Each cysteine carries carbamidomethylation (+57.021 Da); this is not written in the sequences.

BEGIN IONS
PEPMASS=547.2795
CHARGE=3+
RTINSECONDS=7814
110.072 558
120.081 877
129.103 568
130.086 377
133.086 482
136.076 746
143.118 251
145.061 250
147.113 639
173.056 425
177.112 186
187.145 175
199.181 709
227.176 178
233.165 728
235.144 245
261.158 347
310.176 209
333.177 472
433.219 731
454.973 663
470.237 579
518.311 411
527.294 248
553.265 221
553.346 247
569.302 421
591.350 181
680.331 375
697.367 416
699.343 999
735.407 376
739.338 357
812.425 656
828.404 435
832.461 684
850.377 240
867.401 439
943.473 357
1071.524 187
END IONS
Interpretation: [Carbamyl]-ELRQELMQVHGEK, probability 0.99
Modifications: carbamylation on the N-terminus
Calculated monoisotopic mass: 1638.8148 Da
Precursor mass error: +1.1 ppm
Matched intensity: 45%
Cleavages seen: 8 of 12
Source protein: Golgin subfamily A member 3 (GOLGA3, Q08378)
Position in protein: 882-894
Species: Homo sapiens
Measured neutral mass: 1638.817 Da
Residues whose order the peaks leave open: L2-E5, G11-E12
Peak labels: 110.072 is imm. H | 129.103 is y1-18 | 130.086 is y1-17 | 145.061 is a1 | 147.113 is y1 | 173.056 is b1 | 333.177 is y3 | 470.237 is y4 | 527.294 is int LRQE | 569.302 is y5 | 680.331 is y6-17 | 697.367 is y6 | 699.343 is b5 | 812.425 is b6 | 828.404 is y7 | 943.473 is b7 | 1071.524 is b8

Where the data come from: The biological material was derived from Homo sapiens. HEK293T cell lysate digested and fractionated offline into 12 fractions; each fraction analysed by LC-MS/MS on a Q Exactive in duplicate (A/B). Sample details: strain: HEK293T; material: cells; method: Q Exactive, data-dependent MS/MS. Digested with trypsin. Spectra were acquired by HCD fragmentation.